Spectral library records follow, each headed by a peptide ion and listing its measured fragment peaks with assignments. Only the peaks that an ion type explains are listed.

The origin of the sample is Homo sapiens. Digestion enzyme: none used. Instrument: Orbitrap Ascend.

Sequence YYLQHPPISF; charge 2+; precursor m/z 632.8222
120.08:40% "immonium F"
136.08:95% "immonium Y"
166.09:32% "y1"
253.12:52% "y2"
299.14:100% "a2"
327.13:30% "b2"
463.26:22% "y4"
560.31:64% "y5"
677.34:17% "a5"
705.34:26% "b5"
938.51:50% "y8"
984.53:27% "a8"
1012.52:39% "b8"
Reliability: very high

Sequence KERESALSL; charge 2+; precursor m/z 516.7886
132.10:6% "y1"
201.12:3% "y2-H2O"
219.13:13% "y2"
684.33:1% "b6-NH3"
701.36:6% "b6"
786.45:12% "a7"
796.43:2% "b7-H2O"
797.41:2% "b7-NH3"
814.44:31% "b7"
873.48:4% "a8"
883.46:6% "b8-H2O"
901.48:17% "b8"
904.48:2% "y8"
1032.57:100% "precursor"
Reliability: very high

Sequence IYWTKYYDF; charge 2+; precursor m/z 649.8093
120.08:42% "immonium F"
136.08:100% "immonium Y"
159.09:27% "immonium W"
166.09:19% "y1"
230.15:7% "TK internal"
249.16:96% "a2"
277.16:18% "b2"
281.11:8% "y2"
579.29:21% "YWTK internal"
735.34:19% "y5"
836.38:40% "y6"
855.44:5% "b6"
1004.45:6% "y7-H2O"
1022.46:81% "y7"
1133.53:7% "b8"
1185.53:22% "y8"
Reliability: very high

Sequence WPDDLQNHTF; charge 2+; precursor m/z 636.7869
120.08:24% "immonium F"
159.09:36% "immonium W"
256.14:6% "a2"
518.24:8% "y4"
554.25:7% "b9++"
627.78:7% "precursor-H2O++"
628.28:14% "precursor-NH3++"
629.27:6% "y5-NH3"
646.29:7% "y5"
759.38:7% "y6"
874.40:17% "y7"
971.42:6% "y8-H2O"
989.43:26% "y8"
1068.48:14% "y9-H2O"
1069.47:11% "y9-NH3"
1086.49:100% "y9"
Reliability: very high

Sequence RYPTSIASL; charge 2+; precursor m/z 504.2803
131.08:3% "AS-CO internal"
132.10:10% "y1"
159.08:4% "AS internal"
201.12:6% "y2-H2O"
219.13:43% "y2"
272.16:10% "y3-H2O"
290.17:3% "y3"
320.17:3% "b2"
500.26:1% "b4-H2O"
518.27:3% "b4"
577.31:2% "a5"
587.29:20% "b5-H2O"
605.30:42% "b5"
688.38:3% "y7"
690.39:27% "a6"
700.38:11% "b6-H2O"
718.39:70% "b6"
761.43:33% "a7"
771.41:2% "b7-H2O"
789.43:100% "b7"
848.46:7% "a8"
858.45:22% "b8-H2O"
876.46:37% "b8"
Reliability: very high